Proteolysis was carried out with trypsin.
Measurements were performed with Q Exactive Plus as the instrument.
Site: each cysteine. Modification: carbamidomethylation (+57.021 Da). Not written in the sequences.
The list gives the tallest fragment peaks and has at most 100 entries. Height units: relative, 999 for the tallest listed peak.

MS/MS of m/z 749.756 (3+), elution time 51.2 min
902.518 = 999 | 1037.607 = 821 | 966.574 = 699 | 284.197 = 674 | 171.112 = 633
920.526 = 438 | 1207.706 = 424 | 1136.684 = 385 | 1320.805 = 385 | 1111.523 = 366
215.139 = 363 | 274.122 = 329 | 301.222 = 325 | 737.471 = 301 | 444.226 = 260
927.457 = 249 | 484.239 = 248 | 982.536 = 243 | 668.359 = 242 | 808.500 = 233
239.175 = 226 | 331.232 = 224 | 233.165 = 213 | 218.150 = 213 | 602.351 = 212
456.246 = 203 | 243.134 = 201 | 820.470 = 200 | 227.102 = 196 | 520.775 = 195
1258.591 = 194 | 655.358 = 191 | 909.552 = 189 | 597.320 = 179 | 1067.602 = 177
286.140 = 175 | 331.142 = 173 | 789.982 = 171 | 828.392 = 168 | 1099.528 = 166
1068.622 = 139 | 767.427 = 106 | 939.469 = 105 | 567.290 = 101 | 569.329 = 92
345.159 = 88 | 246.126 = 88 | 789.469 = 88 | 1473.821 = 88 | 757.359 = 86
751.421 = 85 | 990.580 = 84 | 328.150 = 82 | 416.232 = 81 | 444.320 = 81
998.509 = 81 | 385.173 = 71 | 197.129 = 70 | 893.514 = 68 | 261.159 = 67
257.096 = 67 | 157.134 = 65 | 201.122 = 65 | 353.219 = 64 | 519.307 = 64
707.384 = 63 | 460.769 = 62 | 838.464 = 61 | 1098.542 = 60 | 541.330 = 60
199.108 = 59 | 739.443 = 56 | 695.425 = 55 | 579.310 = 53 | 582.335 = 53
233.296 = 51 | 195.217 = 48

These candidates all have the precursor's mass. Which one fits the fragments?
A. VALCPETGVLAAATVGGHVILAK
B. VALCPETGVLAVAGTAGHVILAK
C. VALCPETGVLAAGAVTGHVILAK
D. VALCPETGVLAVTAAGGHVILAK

VALCPETGVLAVAGTAGHVILAK, option B.

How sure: almost certain, 99%
Matched peaks: 218.150 is y2 | 331.232 is y3 | 444.320 is y4 | 737.471 is y7 | 808.500 is y8 | 909.552 is y9 | 966.574 is y10 | 1037.607 is y11 | 519.307 is y11²⁺ | 1136.684 is y12 | 1207.706 is y13 | 1320.805 is y14 | 789.469 is y17²⁺ | 902.518 is y19²⁺ | 982.536 is y20²⁺ | 655.358 is y20³⁺ | 171.112 is b2 | 284.197 is b3 | 444.226 is b4 | 828.392 is b8 | 927.457 is b9 | 201.122 is y2-NH3 | 893.514 is y19-H2O²⁺ | 416.232 is a4 | 199.108 is int. PE-CO | 227.102 is int. PE | 246.126 is int. LC-CO | 274.122 is int. LC | 328.150 is int. PET | 345.159 is int. ALC | 385.173 is int. PETG | 484.239 is int. PETGV | 597.320 is int. PETGVL